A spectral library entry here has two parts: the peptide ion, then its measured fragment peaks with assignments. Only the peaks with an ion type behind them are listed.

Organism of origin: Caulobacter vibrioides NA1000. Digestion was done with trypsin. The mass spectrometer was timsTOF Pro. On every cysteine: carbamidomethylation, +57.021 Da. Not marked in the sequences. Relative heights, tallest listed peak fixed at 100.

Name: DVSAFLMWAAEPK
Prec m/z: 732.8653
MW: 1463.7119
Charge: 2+
mz  rel. int.  Ion
215.099  10  b(2)+
244.162  34  y(2)+
261.159  6  internal-FL
284.124  59  b(3)-H2O+
302.134  5  b(3)+
306.143  42  internal-SAF
355.162  42  b(4)-H2O+
355.198  53  y(3)-H2O+
373.167  9  b(4)+
373.205  23  y(3)+
419.230  19  internal-SAFL
444.250  37  y(4)+
458.205  9  internal-WAAE
492.242  9  a(5)+
515.280  31  y(5)+
520.242  24  b(5)+
615.314  13  b(6)-H2O+
633.320  35  b(6)+
701.359  80  y(6)+
764.362  5  b(7)+
832.399  89  y(7)+
945.484  100  y(8)+
1092.555  27  y(9)+
1163.588  37  y(10)+
1250.631  13  y(11)+
Chance of being right: 99%

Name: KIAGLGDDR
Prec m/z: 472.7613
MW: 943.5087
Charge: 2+
mz  rel. int.  Ion
242.185  3  b(2)+
272.136  4  y(2)-H2O+
285.231  2  a(3)+
290.144  14  y(2)+
296.196  3  b(3)-NH3+
387.163  2  y(3)-H2O+
462.196  10  y(4)+
464.247  5  parent-NH3++
575.286  7  y(5)+
615.276  4  y(6)-NH3+
632.307  15  y(6)+
655.374  8  b(7)+
686.307  4  y(7)-NH3+
703.336  100  y(7)+
816.422  18  y(8)+
944.515  27  parent+
Chance of being right: 99%

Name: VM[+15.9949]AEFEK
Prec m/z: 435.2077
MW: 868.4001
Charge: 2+
mz  rel. int.  Ion
276.152  34  y(2)+
348.153  7  internal-AEF
423.223  59  y(3)+
447.189  6  b(4)+
552.267  11  y(4)+
623.301  100  y(5)+
723.313  3  b(6)+
770.346  32  y(6)+
Chance of being right: 99%

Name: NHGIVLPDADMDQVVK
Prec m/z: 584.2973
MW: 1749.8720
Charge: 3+
mz  rel. int.  Ion
292.108  16  b(3)-NH3+
399.151  40  internal-PDAD
422.216  17  b(4)+
473.311  28  y(4)+
490.161  17  internal-DMDQ
493.290  9  a(5)+
504.262  33  b(5)-NH3+
521.281  96  b(5)+
559.267  24  y(10)++
573.266  17  b(11)-H2O++
588.329  53  y(5)+
617.352  8  b(6)-NH3+
634.369  100  b(6)+
645.215  14  internal-PDADMD
719.377  21  y(6)+
817.376  12  y(7)-NH3+
834.400  36  y(7)+
905.436  12  y(8)+
1020.465  18  y(9)+
Chance of being right: 99%